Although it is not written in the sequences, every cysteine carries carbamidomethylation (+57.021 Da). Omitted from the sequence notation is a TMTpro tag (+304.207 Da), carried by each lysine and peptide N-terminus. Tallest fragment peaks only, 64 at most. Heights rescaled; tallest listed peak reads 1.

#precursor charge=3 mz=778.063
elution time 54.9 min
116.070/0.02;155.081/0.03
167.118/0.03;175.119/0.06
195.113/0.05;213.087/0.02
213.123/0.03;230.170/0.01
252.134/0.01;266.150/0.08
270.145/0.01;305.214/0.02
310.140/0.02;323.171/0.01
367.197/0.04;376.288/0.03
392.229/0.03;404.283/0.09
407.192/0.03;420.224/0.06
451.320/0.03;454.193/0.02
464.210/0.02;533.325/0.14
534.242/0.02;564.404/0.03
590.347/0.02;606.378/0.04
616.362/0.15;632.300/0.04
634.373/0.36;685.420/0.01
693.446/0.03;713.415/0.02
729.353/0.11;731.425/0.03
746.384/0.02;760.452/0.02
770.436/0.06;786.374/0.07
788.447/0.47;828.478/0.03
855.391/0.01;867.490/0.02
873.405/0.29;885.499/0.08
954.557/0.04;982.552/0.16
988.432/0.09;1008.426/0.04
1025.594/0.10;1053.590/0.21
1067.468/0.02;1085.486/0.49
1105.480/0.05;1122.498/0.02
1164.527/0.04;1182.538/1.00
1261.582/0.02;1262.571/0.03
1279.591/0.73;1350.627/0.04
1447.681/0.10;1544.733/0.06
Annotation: y12 at 1182.538, y13 at 1279.591, y11 at 1085.486, b5 at 788.447, b3 at 634.373, y9 at 873.405, b8 at 1053.590, b7 at 982.552, b3-H2O at 616.362, b2 at 533.325, y7 at 729.353, a8 at 1025.594, y15 at 1447.681, y10 at 988.432, b1 at 404.283, b6 at 885.499, internal PPA at 266.150, y8 at 786.374, y1 at 175.119, y16 at 1544.733, internal PGPPA at 420.224, b5-H2O at 770.436, internal PP at 195.113, y6 at 632.300, y12-H2O at 1164.527, y14 at 1350.627, a3 at 606.378, a7 at 954.557, internal PG at 155.081, internal PP-CO at 167.118, y13-NH3 at 1262.571, internal PPPD at 407.192, b4 at 731.425, a1 at 376.288, internal PD at 213.087, y13-H2O at 1261.582, y11-H2O 2+ at 534.242, a5 at 760.452, y11-H2O at 1067.468, internal PPD at 310.140, intact tag at 305.214, b6-H2O at 867.490, b4-H2O at 713.415, y4 at 464.210, internal PPDSG at 454.193, internal PGP at 252.134, y9-H2O at 855.391, internal GPPA at 323.171
Assignment: VETPGPPAPPPDSGPPASSDR
Confidence in the match: 0.99
Close rivals: none in contention
Molecular formula: C95[13C]7H159N25[15N]2O35
Monoisotopic mass: 2331.1667 Da
Explained intensity: 93%
Source protein: Src homology 2 domain containing F (Shf, F1M4K0)
Protein positions: 142-162
Organism: Rattus norvegicus
Stretches of unproven order: P16-A17, S18-D20

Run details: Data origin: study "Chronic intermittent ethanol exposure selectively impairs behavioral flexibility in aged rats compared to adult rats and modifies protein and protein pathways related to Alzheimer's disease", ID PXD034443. The sample under study is from Rattus norvegicus. Sample conditions: material: hippocampus; time: young adult (8 weeks old at start); tmt mix: ethanol gavage and water gavage rats; fraction: 12. Digestion protease: trypsin. Spectra were acquired on Q Exactive HF.